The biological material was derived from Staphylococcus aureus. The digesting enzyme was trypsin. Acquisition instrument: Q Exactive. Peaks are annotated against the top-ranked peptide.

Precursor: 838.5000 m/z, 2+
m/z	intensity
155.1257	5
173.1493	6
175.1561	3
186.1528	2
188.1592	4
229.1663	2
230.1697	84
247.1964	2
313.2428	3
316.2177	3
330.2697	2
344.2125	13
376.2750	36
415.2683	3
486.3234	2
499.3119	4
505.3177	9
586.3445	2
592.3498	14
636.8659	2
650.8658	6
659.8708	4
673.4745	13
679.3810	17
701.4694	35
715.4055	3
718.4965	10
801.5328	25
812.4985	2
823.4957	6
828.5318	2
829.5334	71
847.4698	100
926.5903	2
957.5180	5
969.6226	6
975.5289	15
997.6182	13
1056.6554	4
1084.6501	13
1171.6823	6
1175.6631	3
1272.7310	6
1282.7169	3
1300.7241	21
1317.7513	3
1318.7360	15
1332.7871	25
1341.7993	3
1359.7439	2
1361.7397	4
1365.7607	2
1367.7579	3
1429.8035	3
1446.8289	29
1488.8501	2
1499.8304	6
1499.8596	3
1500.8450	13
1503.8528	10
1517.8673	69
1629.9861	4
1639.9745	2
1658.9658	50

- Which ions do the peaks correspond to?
  y1 +K[TMT6plex]: 376.2750
y2 +E: 505.3177
y3 +S: 592.3498
y4 +S: 679.3810
y6 +PA: 847.4698
y7 +Q: 975.5289
y8 +K[TMT6plex]: 1332.7871
b1 +[TMT6plex]-N: 344.2125
b2 +K[TMT6plex]: 701.4694
b3 +Q: 829.5334
b5 +PA: 997.6182
b5++: 499.3119
b6 +S: 1084.6501
b7 +S: 1171.6823
b7++: 586.3445
b8 +E: 1300.7241
b8++: 650.8658
y7-H2O: 957.5180
b3-NH3: 812.4985
b8-H2O: 1282.7169
a1: 316.2177
a2: 673.4745
a3: 801.5328
a5: 969.6226
a6: 1056.6554
a8: 1272.7310
int K[TMT6plex]Q: 486.3234
whole tag: 230.1697

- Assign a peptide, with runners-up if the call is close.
  #1 [TMT6plex]-NK[TMT6plex]QPASSEK[TMT6plex], probability 0.99

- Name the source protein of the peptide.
  PepSY-associated TM helix family protein (SAMEA4552975_00457, A0AAN1ZN25), residues 242 to 250; the same sequence is also encoded elsewhere (other genes: 24).

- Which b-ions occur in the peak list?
  b1, b2, b3, b5, b6, b7 and b8.

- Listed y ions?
  y1, y2, y3, y4, y6, y7 and y8.